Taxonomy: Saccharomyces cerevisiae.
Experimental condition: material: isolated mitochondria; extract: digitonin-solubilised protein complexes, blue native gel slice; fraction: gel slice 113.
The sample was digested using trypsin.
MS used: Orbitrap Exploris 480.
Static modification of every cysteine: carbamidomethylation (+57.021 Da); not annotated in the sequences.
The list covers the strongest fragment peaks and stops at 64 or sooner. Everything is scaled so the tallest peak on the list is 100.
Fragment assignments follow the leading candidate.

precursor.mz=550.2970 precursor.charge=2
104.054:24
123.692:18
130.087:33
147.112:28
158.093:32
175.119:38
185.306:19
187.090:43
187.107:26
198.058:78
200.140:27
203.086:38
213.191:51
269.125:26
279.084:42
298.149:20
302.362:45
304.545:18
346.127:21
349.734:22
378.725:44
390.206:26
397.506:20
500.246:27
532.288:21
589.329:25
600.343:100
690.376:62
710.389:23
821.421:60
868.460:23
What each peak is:
y6	600.343
y7^2+	378.725
y1	175.119
y1-NH3	158.093
b4	500.246
y4	390.206
a2	187.107
b6	710.389
b8	868.460
Suggested sequence: [Formyl]-SVERPIASGR - tentative; S[Formyl]VERPIASGR - doubtful
Same sequence; the site is what is uncertain.